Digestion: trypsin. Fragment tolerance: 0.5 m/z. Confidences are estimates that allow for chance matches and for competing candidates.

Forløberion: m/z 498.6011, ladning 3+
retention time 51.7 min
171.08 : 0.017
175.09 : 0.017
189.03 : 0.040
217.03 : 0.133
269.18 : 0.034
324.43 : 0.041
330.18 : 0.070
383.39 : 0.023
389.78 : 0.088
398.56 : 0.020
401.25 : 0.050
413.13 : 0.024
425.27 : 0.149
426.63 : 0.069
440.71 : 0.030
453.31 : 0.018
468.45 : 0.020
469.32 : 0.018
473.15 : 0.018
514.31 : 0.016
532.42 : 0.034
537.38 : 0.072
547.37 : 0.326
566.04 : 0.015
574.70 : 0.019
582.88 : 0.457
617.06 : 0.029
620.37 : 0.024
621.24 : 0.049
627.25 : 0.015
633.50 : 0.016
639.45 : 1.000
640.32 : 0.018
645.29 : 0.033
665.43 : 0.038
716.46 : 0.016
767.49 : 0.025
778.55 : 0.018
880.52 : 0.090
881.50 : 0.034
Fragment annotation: y5 = 537.38, y5++ = 269.18, y6 +Q = 665.43, y7++ +I = 389.78, y8++ +A = 425.27, y10++ +ML = 547.37, y11++ +A = 582.88, y12++ +L = 639.45, b2 +SE = 217.03, b3 +L = 330.18, b4 +A = 401.25, b5 +M = 532.42, b6 +L = 645.29, b7 +A = 716.46, a2 = 189.03
Potential peptides:
* SELAMLAIQGPHAR (prob. 99%)
Chemical formula: C64H108N20O19S; Bond coverage: 8 of 13; Order not fixed by the main ion series: S1-E2, G10-R14